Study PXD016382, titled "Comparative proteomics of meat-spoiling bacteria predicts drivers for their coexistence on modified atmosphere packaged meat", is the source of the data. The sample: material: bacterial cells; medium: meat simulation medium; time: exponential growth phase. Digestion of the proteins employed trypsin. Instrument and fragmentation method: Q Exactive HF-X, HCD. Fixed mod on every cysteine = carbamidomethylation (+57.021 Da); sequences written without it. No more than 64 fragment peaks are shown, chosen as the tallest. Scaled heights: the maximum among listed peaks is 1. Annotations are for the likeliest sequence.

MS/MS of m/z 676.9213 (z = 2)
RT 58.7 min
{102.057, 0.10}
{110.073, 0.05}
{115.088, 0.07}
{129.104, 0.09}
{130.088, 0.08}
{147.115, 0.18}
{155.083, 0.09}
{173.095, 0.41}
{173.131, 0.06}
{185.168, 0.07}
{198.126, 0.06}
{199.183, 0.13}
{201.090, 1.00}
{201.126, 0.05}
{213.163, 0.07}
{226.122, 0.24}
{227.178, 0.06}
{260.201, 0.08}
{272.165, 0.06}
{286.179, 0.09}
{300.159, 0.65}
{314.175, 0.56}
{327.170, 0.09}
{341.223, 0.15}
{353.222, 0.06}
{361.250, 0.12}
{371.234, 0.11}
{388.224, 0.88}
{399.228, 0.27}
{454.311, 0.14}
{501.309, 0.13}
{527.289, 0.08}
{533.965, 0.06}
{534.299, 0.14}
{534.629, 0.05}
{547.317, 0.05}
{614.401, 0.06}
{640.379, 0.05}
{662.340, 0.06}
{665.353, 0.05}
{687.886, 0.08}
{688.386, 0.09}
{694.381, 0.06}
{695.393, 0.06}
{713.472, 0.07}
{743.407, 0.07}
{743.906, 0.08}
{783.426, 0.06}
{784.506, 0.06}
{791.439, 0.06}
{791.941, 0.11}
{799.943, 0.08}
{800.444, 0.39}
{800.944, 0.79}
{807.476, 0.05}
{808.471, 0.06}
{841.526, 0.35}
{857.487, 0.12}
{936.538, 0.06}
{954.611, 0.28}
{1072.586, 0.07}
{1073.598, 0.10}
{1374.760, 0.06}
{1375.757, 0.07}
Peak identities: y4 (388.224); b3 (300.159); y9 (841.526); y10 (954.611); b4 (399.228); y1 (147.115); internal-VIGA (341.223); y5 (501.309); a4 (371.234); y1-H2O (129.104); y1-NH3 (130.088); y7 (713.472); y6 (614.401); a3 (272.165); y8 (784.506); b7 (640.379)
Likeliest peptide: ADLVIGAVLIPGSK (99%)
Molecular formula: C62H109N15O18; Theoretical neutral mass: 1351.8075 Da; Precursor mass error: +15.2 ppm; Intensity explained: 34%; Protein: Alanine dehydrogenase (ald, A0A1D2KR64); Position in protein: 231-244; Protein's organism: Brochothrix thermosphacta; Order not fixed by the main ion series: A1-L3, P11-S13
Likely interfering peptide: AEILPQTSLHQLFADTLK (3+, m/z 675.72): b2 (201.090); y2 (260.201); b3 (314.175); y3 (361.250); y5 (547.317); y7 (807.476); y9 (1072.586)